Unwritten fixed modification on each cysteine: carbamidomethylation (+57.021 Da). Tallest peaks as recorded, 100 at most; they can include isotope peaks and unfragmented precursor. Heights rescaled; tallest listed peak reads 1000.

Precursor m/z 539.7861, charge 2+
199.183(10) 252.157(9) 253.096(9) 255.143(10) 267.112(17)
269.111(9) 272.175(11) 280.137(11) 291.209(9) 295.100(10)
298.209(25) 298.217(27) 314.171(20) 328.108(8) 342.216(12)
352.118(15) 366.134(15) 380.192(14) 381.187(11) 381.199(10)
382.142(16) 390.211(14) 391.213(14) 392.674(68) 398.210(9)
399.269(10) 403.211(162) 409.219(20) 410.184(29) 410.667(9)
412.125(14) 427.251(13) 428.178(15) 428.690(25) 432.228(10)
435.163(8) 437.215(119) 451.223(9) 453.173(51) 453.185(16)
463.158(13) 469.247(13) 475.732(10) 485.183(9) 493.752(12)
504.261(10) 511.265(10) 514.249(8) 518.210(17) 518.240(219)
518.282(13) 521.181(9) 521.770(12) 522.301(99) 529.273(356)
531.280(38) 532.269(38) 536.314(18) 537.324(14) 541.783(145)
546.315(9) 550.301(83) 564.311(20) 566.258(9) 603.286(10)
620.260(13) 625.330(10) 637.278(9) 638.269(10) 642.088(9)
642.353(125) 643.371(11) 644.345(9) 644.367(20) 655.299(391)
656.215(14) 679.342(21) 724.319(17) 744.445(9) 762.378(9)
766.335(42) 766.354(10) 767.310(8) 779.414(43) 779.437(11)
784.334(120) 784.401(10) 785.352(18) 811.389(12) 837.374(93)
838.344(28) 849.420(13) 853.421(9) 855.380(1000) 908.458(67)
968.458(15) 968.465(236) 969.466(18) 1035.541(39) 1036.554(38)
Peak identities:
y4 432.228
y5 +P 529.273
y6 +L 642.353
y7 +H 779.414
y7(2+) 390.211
y8 +E 908.458
b4 437.215
b5 +L 550.301
y6-17 625.330
y7-17 762.378
a4 409.219
a5 522.301
prec-17(2+) 531.280
internal LEH 380.192
Best match: GLEHLPAEGR, probability 99%
Calculated mass: 1077.5567 Da; Precursor mass error: +0.9 ppm; Bonds covered: 5 of 9; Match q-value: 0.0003; Species: Caulobacter vibrioides; Residues the ladder does not order: G1-L2, A7-R10

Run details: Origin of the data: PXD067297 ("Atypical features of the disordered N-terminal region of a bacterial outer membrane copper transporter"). Sample organism: Caulobacter vibrioides NA1000. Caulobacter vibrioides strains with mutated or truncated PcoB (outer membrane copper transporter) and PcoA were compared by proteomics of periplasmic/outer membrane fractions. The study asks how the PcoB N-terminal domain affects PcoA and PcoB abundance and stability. Conditions of this sample: strain: NA1000; medium: PYE. The proteins had been digested by trypsin. The experiment used timsTOF Pro as its mass spectrometer.